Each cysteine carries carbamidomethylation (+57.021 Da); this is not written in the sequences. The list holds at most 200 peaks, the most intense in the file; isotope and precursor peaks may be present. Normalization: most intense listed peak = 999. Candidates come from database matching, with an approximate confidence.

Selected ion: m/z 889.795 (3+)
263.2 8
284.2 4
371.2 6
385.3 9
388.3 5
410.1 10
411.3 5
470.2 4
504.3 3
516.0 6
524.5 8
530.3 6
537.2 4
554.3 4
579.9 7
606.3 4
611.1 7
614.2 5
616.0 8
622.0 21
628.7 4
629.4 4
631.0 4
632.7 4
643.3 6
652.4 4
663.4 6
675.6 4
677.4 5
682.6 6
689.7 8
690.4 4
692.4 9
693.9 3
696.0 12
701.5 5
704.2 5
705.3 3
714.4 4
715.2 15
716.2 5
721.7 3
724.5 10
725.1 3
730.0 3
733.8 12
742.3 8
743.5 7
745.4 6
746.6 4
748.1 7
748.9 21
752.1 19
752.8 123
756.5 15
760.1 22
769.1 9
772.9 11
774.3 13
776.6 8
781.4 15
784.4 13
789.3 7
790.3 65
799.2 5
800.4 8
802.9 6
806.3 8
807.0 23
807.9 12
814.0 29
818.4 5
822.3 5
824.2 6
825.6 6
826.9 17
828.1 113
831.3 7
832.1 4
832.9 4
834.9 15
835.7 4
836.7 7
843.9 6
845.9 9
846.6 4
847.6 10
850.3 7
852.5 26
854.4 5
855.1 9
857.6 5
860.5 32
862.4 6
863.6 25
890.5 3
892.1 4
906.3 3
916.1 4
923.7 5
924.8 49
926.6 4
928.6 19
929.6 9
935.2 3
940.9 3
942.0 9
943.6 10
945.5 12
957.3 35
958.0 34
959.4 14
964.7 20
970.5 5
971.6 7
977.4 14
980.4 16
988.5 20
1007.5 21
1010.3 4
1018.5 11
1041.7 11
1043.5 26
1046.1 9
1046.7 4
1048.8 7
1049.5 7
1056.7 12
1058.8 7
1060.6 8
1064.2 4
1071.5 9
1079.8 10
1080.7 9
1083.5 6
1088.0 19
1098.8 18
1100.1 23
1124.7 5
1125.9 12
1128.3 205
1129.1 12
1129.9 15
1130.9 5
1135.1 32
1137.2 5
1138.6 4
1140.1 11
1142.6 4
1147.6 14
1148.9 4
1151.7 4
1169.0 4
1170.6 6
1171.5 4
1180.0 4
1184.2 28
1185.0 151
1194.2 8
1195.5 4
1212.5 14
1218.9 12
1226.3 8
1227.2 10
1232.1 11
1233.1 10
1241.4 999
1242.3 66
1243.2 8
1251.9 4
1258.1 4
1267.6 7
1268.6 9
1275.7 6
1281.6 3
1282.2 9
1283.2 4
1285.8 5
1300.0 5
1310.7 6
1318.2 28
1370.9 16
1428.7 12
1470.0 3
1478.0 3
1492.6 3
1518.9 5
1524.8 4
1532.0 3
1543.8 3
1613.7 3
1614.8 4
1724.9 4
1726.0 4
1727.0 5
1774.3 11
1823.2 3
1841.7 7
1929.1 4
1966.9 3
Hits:
  DDPINVCHKGYVTLLPMMLGLLPA [good, 90%]
Elemental formula: C120H195N29O33S3 | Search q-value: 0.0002 | From protein: Probable mannosyl-oligosaccharide glucosidase (SPAC6G10.09, O14255) | Taxon: Schizosaccharomyces pombe | Residues whose order the peaks leave open: D1-V6, C7-L14, P16-G20
Peaks accounted for: b20³⁺ (752.8), b21³⁺ (790.3), b14²⁺ (807.0), b22³⁺ (828.1), b23³⁺ (860.5), b15²⁺ (863.6), y18²⁺ (1007.5), b20²⁺ (1128.3), b21²⁺ (1185.0), b22²⁺ (1241.4)

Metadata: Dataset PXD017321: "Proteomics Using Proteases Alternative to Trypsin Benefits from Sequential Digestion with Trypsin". The sample under study is from Schizosaccharomyces pombe OY26. The peptide ions were fragmented by CID; the mass spectrometer was LTQ Orbitrap Elite. Expect fragment mass errors of up to 0.5 m/z.